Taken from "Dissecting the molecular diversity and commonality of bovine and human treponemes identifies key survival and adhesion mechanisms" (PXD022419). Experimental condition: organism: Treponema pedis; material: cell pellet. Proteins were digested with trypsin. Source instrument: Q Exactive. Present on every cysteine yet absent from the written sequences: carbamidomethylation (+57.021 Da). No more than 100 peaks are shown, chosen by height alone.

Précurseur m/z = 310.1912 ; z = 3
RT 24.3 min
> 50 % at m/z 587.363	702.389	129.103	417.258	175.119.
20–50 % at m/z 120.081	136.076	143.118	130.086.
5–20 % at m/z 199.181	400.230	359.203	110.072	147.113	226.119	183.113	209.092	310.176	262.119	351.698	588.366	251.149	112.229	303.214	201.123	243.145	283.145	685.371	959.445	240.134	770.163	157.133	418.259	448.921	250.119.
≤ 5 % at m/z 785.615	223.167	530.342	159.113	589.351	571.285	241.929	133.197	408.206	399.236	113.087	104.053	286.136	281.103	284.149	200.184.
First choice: IIDGINKR
Estimated probability: 99%
Theoretical neutral mass: 927.5502 Da
Precursor error: +1.7 ppm
Share of listed intensity explained: 49%
Protein match: Long-chain-fatty-acid--CoA ligase (TPE_2471, S5ZWY0)
Residues: 538-545
Residues the ladder does not order: none
Peaks accounted for:
y5	587.36
y6	702.39
y3	417.26
y1	175.12
a2	199.18
y3-NH3	400.23
y6^2	351.70
y5 isotope	588.37
y2	303.21
internal NK	243.15
y6-NH3	685.37
y3 isotope	418.26
y4	530.34
y7-H2O^2	399.24
a2 isotope	200.18